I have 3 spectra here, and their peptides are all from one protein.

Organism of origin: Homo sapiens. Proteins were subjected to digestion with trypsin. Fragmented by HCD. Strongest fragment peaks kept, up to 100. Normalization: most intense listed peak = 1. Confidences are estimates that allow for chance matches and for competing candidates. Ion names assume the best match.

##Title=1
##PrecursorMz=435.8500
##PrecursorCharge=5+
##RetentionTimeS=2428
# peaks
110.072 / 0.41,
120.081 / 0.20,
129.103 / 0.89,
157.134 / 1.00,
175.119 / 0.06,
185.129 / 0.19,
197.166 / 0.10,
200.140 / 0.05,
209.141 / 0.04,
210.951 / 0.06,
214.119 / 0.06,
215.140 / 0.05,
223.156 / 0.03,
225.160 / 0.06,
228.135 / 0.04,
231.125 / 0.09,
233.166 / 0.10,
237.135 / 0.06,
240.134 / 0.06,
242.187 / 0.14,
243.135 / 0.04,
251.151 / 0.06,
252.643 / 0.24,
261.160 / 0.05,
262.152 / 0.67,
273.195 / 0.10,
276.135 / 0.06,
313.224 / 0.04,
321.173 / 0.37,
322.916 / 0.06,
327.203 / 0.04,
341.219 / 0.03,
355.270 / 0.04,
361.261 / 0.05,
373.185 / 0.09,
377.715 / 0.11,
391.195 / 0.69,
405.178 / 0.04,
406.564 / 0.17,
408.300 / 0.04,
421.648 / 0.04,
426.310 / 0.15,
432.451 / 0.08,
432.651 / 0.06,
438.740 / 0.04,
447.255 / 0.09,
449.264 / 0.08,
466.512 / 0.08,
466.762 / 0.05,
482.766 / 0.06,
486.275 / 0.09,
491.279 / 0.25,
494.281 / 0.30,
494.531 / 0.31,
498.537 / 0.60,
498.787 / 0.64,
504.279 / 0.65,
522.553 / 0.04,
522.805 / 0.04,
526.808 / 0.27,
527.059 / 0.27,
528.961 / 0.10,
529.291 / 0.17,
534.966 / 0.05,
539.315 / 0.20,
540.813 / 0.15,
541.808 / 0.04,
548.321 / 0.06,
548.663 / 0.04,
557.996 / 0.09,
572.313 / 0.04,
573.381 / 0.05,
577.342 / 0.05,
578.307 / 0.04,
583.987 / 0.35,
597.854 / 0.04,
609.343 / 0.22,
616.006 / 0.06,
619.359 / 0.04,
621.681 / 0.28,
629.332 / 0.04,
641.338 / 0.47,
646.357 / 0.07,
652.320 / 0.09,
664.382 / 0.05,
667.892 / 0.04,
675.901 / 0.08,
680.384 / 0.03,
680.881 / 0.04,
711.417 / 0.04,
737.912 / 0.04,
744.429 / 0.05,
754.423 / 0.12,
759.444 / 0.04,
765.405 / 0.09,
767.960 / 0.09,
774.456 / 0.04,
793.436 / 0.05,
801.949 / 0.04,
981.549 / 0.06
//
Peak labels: 157.134 = a2 | 391.195 = y3 | 262.152 = y2 | 504.279 = y4 | 641.338 = y5 | 110.072 = Imm-H | 321.173 = y5^2 | 583.987 = y14^3 | 621.681 = y15^3 | 491.279 = y8^2 | 252.643 = y4^2 | 609.343 = y10^2 | 120.081 = Imm-F | 539.315 = b9-H2O^2 | 185.129 = b2 | 406.564 = y10^3 | 426.310 = b4 | 540.813 = y9^2 | 242.187 = int(LK) | 754.423 = y6 | 377.715 = y6^2 | 233.166 = int(IF-CO) | 767.960 = b13^2 | 557.996 = b14^3 | 373.185 = y3-H2O | 432.451 = p-NH3^5 | 449.264 = y11^3 | 646.357 = b11-NH3^2 | 251.151 = int(LH) | 175.119 = y1 | 482.766 = y8-NH3^2 | 276.135 = int(FQ) | 214.119 = int(VN) | 237.135 = int(HV) | 548.321 = b9^2 | 981.549 = y8 | 432.651 = p-NH3^5 M+1 | 573.381 = b5 | 200.140 = int(NL-CO) | 215.140 = int(IE-CO) | 261.160 = int(IF) | 534.966 = y13^3 | 664.382 = y16^3 | 209.141 = int(HV-CO) | 327.203 = int(VNL) | 243.135 = int(IE) | 711.417 = b12^2 | 355.270 = int(LKI) | 737.912 = y12^2 | 801.949 = y13^2 | 597.854 = b10^2 | 313.224 = b3 | 408.300 = b4-H2O | 759.444 = b13-NH3^2 | 421.648 = y17^5 | 228.135 = int(NL) | 405.178 = int(FQE) | 341.219 = int(NLL) | 223.156 = int(LH-CO)
Call: ALKIFQEKHVNLLHIESR, probability 0.90

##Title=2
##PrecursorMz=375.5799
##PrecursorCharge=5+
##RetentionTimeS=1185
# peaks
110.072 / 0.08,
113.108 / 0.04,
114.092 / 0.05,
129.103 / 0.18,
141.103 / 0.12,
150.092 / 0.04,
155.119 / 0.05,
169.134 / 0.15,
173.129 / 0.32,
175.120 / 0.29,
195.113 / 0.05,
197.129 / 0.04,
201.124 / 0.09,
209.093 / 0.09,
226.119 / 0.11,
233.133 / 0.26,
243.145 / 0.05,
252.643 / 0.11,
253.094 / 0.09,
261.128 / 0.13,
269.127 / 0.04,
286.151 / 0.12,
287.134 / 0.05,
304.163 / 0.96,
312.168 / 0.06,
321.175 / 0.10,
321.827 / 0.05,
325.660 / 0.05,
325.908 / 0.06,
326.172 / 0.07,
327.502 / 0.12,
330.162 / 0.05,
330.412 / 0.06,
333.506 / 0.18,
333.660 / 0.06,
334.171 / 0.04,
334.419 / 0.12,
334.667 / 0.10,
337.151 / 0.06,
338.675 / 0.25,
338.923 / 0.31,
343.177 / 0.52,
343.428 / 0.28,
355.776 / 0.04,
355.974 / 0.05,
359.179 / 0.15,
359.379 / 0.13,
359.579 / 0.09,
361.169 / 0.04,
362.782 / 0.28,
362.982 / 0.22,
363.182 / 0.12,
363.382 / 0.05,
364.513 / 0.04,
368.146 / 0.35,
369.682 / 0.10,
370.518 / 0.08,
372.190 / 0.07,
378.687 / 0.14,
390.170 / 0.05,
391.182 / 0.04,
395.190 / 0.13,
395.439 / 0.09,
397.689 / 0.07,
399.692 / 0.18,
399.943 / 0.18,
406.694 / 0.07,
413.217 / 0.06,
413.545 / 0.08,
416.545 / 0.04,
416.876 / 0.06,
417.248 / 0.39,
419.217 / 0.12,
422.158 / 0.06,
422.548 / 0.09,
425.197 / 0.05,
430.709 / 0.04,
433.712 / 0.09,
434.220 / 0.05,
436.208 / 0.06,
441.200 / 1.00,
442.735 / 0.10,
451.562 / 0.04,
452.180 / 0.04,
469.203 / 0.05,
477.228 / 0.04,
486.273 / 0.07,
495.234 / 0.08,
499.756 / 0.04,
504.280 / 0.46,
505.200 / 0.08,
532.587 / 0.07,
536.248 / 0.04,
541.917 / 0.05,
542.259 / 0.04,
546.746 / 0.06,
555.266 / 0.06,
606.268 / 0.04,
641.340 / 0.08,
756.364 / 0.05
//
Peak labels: 441.200 = b4-CH4SO | 304.163 = y2 | 504.280 = y4 | 417.248 = y3 | 175.120 = y1 | 362.782 = p-CH4SO^5 | 233.133 = a2 | 362.982 = p-CH4SO^5 M+1 | 333.506 = y8^3 | 378.687 = y6^2 | 261.128 = b2 | 419.217 = y10^3 | 363.182 = p-CH4SO^5 M+2 | 286.151 = y2-H2O | 252.643 = y4^2 | 369.682 = y6-H2O^2 | 442.735 = y7^2 | 321.175 = y5^2 | 641.340 = y5 | 505.200 = b4 | 110.072 = Imm-H | 495.234 = int(NKDH) | 372.190 = int(NKE) | 486.273 = y4-H2O | 326.172 = b3-CH4SO | 312.168 = y5-H2O^2 | 287.134 = y2-NH3 | 434.220 = y7-NH3^2 | 390.170 = b3 | 363.382 = p-CH4SO^5 M+3 | 756.364 = y6 | 197.129 = b2-CH4SO | 499.756 = y8^2
Call: M[Oxidation]IEDNKENKDHSLER, probability 0.99

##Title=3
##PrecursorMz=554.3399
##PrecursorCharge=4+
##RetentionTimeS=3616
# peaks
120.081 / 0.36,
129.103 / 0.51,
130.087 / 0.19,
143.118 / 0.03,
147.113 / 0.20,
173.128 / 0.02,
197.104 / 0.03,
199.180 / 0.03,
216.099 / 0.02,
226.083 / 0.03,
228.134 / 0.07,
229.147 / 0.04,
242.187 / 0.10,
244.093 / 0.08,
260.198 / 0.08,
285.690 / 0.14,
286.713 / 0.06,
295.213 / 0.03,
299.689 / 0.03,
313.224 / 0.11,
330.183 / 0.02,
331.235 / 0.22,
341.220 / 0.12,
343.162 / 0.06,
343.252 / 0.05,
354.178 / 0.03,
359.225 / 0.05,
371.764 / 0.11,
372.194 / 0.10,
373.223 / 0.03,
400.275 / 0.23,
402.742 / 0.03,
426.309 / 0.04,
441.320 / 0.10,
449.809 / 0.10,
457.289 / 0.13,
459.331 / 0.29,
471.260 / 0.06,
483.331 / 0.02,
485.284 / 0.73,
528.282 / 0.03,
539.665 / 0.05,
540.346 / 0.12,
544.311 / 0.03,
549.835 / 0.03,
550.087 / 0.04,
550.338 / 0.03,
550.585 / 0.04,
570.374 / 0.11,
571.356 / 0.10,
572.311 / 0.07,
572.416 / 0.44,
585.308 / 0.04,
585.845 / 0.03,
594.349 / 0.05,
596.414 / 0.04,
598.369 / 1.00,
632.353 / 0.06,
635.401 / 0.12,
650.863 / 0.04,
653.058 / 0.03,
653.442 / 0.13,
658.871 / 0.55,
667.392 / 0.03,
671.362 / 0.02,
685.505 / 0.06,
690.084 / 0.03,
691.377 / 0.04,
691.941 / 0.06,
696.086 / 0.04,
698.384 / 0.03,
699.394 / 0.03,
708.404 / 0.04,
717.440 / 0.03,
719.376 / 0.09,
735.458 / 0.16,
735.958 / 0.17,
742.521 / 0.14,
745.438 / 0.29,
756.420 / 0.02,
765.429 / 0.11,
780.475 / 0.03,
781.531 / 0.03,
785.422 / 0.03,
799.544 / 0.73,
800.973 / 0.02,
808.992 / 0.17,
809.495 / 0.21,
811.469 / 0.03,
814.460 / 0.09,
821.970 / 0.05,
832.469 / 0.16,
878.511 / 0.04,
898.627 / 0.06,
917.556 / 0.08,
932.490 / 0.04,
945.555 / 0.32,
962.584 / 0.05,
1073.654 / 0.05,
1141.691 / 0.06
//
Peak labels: 598.369 = b6 | 485.284 = b5 | 799.544 = y8 | 658.871 = b12^2 | 129.103 = y1-H2O | 572.416 = y5 | 120.081 = Imm-F | 945.555 = b9 | 745.438 = b7 | 459.331 = y4 | 400.275 = y8^2 | 331.235 = y3 | 809.495 = y15^2 M+1 | 147.113 = y1 | 130.087 = y1-NH3 | 808.992 = y15^2 | 735.958 = y14^2 M+1 | 832.469 = b8 | 735.458 = y14^2 | 742.521 = y7 | 457.289 = a5 | 341.220 = int(GGLI) | 635.401 = y12^2 | 765.429 = b15^2 | 371.764 = y7^2 | 313.224 = y3-H2O | 570.374 = a6 | 242.187 = y2-H2O | 571.356 = y11^2 | 449.809 = y9^2 | 441.320 = y4-H2O | 814.460 = b8-H2O | 244.093 = int(NE) | 917.556 = a9 | 260.198 = y2 | 228.134 = int(GGL) | 286.713 = y5^2 | 685.505 = y6 | 1141.691 = y11 | 343.162 = int(NEV) | 691.941 = y13^2 | 471.260 = int(KNEV) | 1073.654 = b10 | 343.252 = y6^2 | 594.349 = b11^2 | 539.665 = y15^3 | 821.970 = b16^2 | 426.309 = int(LIKA) | 550.585 = p-NH3^4 M+2 | 550.087 = p-NH3^4 | 708.404 = b13^2 | 878.511 = b17^2 | 690.084 = b20^3 | 226.083 = int(NE-H2O) | 717.440 = a7 | 197.104 = b2-NH3 | 550.338 = p-NH3^4 M+1 | 549.835 = p-H2O^4 | 299.689 = b6^2 | 373.223 = b7^2 | 216.099 = int(NE-CO) | 756.420 = b15-H2O^2
Call: GRASLIFSLKNEVGGLIKALK, probability 0.99

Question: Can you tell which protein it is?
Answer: Tryptophan 5-hydroxylase 1 (TPH1, P17752).

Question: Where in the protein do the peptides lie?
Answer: MIEDNKENKDHSLER (1-15), GRASLIFSLKNEVGGLIKALK (16-36), ALKIFQEKHVNLLHIESR (34-51).

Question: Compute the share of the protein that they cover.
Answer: The peptides include 51 of the 444 residues of the protein (11%).